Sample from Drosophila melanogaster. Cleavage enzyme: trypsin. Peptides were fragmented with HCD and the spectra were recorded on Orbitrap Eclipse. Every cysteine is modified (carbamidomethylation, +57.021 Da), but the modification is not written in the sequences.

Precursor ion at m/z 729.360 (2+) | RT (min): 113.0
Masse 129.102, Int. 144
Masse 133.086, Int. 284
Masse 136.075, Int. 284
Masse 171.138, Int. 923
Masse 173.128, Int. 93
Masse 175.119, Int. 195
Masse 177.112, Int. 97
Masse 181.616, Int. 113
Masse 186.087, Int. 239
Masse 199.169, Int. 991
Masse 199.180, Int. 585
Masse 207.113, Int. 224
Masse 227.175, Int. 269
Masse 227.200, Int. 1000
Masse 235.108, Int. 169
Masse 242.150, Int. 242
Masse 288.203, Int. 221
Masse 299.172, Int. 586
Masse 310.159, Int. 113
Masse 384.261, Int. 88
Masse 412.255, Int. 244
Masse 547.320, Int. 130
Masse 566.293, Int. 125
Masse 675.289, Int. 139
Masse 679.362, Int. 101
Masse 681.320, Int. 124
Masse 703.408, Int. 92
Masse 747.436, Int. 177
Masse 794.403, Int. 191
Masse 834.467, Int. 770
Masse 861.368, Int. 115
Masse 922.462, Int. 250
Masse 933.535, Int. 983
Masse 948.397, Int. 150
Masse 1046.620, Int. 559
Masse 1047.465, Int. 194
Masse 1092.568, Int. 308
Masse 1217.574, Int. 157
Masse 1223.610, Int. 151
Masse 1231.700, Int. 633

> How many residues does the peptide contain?
The peptide is 12 residues long.

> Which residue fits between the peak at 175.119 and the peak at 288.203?
Gap: 113.084 | Match: leucine or isoleucine (L/I) | Residue mass: 113.084

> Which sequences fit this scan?
AYMGLQIDYDLR
Chance of being right: 99%

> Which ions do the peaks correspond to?
1092.568 -> y(9) | 136.075 -> imm. Y | 922.462 -> y(7) | 207.113 -> a(2) | 288.203 -> y(2) | 175.119 -> y(1) | 794.403 -> y(6) | 235.108 -> b(2) | 1223.610 -> y(10) | 566.293 -> y(4) | 681.320 -> y(5)
Probable co-eluting peptide: LIGQIVSSITASLR (2+, m/z 729.44): 227.175 -> b(2) | 412.255 -> b(4) | 547.320 -> y(5) | 747.436 -> y(7) | 834.467 -> y(8) | 933.535 -> y(9) | 1046.620 -> y(10) | 1231.700 -> y(12)